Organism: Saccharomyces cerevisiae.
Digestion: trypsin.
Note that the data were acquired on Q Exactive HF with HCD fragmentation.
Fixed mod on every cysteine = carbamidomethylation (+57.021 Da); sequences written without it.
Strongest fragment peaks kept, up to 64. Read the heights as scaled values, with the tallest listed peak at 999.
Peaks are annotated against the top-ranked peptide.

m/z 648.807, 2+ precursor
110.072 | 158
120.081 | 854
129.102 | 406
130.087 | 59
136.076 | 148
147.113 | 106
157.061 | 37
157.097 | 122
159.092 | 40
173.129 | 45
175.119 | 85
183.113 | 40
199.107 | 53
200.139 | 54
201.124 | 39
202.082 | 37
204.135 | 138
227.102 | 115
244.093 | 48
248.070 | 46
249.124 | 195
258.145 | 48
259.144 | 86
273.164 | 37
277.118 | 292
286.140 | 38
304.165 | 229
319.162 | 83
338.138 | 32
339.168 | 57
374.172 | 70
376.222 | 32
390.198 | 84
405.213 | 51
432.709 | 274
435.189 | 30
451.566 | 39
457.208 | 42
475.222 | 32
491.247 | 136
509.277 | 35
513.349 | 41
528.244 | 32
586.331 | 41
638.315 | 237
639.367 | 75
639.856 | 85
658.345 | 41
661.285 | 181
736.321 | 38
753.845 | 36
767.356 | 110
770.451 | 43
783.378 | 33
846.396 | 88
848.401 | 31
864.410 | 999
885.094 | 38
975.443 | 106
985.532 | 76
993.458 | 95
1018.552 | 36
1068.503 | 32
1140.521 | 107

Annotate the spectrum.
y1 (147.113) | y2 (204.135) | y3 (319.162) | y4 (390.198) | y5 (491.247) | y6 (638.315) | y7 (767.356) | y8 (864.410) | y8^2 (432.709) | y9 (993.458) | y10 (1140.521) | b2 (157.097) | b3 (304.165) | y1-NH3 (130.087) | y8-H2O (846.396) | y9-H2O (975.443) | a2 (129.102) | int EP-CO (199.107) | int EP (227.102) | int ADG (244.093) | int FT (249.124) | int FE (277.118) | int FEP (374.172) | int FTAD (435.189) | int PEFT (475.222) | int PEFTAD (661.285) | imm F (120.081)

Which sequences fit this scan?
- GVFEPEFTADGK	99%

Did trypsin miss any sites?
The peptide contains none.

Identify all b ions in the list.
b2 and b3.